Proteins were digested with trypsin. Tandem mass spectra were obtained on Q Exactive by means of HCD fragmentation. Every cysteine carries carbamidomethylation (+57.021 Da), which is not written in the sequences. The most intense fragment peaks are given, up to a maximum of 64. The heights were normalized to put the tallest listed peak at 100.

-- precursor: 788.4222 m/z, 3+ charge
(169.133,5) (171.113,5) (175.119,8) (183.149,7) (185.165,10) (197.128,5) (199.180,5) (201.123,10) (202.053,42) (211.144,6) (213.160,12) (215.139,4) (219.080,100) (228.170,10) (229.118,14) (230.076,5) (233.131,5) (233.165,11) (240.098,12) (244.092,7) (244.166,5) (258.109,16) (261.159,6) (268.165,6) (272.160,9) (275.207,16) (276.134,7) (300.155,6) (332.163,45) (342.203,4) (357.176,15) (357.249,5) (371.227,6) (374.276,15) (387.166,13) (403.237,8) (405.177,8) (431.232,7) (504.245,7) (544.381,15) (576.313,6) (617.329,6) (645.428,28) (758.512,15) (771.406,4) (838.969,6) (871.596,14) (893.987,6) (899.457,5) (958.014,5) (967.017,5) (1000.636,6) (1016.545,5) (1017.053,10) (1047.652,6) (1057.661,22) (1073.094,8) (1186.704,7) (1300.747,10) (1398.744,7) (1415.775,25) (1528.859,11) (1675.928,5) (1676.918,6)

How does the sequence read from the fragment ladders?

For the precursor at m/z 788.4222 in charge state 3+, the neutral mass is 2362.245 Da.

The y-ion series, read from the C-terminus, with a start of 19.018 (water plus a proton):
y2 275.207: +256.189 = tentatively K + K
y3 374.276: +99.069 = V
y5 544.381: +170.105 = maybe A + V, or G + L/I; order not shown
y6 645.428: +101.047 = T
y7 758.512: +113.084 = L/I
y8 871.596: +113.084 = L/I
y9 1000.636: +129.040 = E
y10 1057.661: +57.025 = G
y11 1186.704: +129.043 = E
y12 1300.747: +114.043 = N
y13 1415.775: +115.028 = D
y14 1528.859: +113.084 = L/I
y15 1675.928: +147.069 = F
Delta (MH+ - last y): 687.32 = an unassigned stretch

b ladder, starting at 1.007 for a proton, read from the N-terminus:
b2 219.080: +218.073 = maybe A + M(+15.99), or M + S; order not shown
b3 332.163: +113.083 = L/I
b4 431.232: +99.069 = V

Across the two ladders, b 431.232 to the complement of y 1675.928: 257.10 = maybe A + W, or C(+57.02) + P, or E + Q; order not shown

From these steps alone: [gap 218.073]LV[gap 257.10]FLDNEGELLT[gap 170.105]V[gap 256.189]. I and L are not distinguished.

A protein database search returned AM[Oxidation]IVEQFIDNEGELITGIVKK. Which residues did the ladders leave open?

218.073 = AM[Oxidation] (calculated 218.073)
257.10 = EQ (calculated 257.101)
170.105 = GI (calculated 170.106)
256.189 = KK (calculated 256.190)
Calculated mass 2362.245 Da; observed 2362.245 Da.

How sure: 99%
Peak annotations: y2 (275.21), y3 (374.28), y5 (544.38), y6 (645.43), y7 (758.51), y8 (871.60), y9 (1000.64), y10 (1057.66), y11 (1186.70), y12 (1300.75), y13 (1415.78), y14 (1528.86), y15 (1675.93), y17++ (967.02), y18++ (1016.55), y19++ (1073.09), b2 (219.08), b3 (332.16), b4 (431.23), y3-NH3 (357.25), y13-NH3 (1398.74), y16-NH3++ (893.99), y17-H2O++ (958.01), b3-CH4SO (268.17), b7-CH4SO (771.41), a4 (403.24), internal GI (171.11), internal IV-CO (185.17), internal IT-H2O (197.13), internal VE-CO (201.12), internal IV (213.16), internal IT (215.14), internal VK (228.17), internal VE (229.12), internal DN (230.08), internal FI-CO (233.17), internal EQ-H2O (240.10), internal NE (244.09), internal EQ (258.11), internal FI (261.16), internal ITG (272.16), internal QF (276.13), internal GEL (300.16), internal IVE (342.20), internal VEQ (357.18), internal TGIV (371.23), internal EQF-H2O (387.17), internal EQF (405.18), internal VEQF (504.25), y18++ isotope (1017.05), y15 isotope (1676.92)